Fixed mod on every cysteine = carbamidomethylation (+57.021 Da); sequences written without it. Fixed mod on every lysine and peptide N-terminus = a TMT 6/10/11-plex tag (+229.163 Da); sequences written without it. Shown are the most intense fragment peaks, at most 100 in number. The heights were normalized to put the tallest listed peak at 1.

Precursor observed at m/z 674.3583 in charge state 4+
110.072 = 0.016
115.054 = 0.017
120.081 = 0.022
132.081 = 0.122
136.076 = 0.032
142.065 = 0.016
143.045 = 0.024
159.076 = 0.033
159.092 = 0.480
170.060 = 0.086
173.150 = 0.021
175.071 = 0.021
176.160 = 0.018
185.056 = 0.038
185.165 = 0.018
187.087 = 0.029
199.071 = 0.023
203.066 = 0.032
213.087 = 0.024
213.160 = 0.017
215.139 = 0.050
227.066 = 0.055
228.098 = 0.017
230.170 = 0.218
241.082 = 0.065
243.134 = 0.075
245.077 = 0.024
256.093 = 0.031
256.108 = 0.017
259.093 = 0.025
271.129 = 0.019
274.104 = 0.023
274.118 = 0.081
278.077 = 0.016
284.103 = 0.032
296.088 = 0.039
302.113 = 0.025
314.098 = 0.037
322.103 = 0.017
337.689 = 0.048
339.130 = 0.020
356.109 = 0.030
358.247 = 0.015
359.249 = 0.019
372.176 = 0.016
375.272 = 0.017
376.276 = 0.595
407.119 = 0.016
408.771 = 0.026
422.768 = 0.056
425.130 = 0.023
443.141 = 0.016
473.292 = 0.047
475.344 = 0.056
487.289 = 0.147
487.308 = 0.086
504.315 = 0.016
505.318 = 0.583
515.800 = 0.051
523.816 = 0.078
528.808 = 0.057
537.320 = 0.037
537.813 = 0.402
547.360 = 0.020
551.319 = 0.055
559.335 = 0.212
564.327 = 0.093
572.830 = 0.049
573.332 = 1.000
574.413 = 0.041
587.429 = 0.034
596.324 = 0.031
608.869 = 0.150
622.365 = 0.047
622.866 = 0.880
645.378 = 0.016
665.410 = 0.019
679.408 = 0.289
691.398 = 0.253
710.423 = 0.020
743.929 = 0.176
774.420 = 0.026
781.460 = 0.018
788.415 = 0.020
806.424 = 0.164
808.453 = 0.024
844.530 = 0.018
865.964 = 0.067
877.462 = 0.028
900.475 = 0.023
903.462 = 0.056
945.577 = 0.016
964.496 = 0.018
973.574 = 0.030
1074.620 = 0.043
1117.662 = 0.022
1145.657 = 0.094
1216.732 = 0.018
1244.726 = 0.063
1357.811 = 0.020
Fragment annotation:
mz,ion
376.276,y1
505.318,y2
691.398,y3
806.424,y4
877.462,y5
964.496,y6
587.429,b1
358.247,b2++
844.530,b3
422.768,b3++
973.574,b4
487.289,b4++
1074.620,b5
537.813,b5++
1145.657,b6
573.332,b6++
1244.726,b7
622.866,b7++
1357.811,b8
679.408,b8++
743.929,b9++
808.453,b10++
865.964,b11++
359.249,y1-NH3
487.308,y2-H2O
337.689,y3-NH3++
788.415,y4-H2O
528.808,b5-H2O++
564.327,b6-H2O++
900.475,b12-H2O++
945.577,a4
1117.662,a6
1216.732,a7
159.076,internal SA
175.071,internal DS-CO
185.056,internal DS-H2O
185.165,internal VL-CO
203.066,internal DS
213.160,internal VL
215.139,internal LE-CO
227.066,internal ED-H2O
241.082,internal EE-H2O
243.134,internal LE
245.077,internal ED
256.093,internal DSA-H2O
259.093,internal EE
274.104,internal DSA
274.118,internal DW-CO
302.113,internal DW
372.176,internal LEE
159.092,immonium W
230.170,intact tag
ID: KQEETAVLEEDSADWEK
P(correct): 99%
Not ruled out: none in contention
Modified residues: only the fixed ones
Theoretical neutral mass: 2693.4004 Da
Share of listed intensity explained: 79%
Cleavages seen: 16 of 16
Protein match: Synapse-associated protein 1 (SYAP1, Q96A49)
Protein's organism: Homo sapiens

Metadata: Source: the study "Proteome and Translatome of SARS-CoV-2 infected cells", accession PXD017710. This sample is of Homo sapiens origin. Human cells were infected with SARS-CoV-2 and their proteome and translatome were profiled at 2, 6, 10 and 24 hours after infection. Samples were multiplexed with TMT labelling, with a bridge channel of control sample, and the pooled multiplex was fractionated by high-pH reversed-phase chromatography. Sample conditions: run type: fraction series; material: cells; fraction: 2. Enzymatic digestion was performed using trypsin. Instrument = Q Exactive HF; fragmentation = HCD.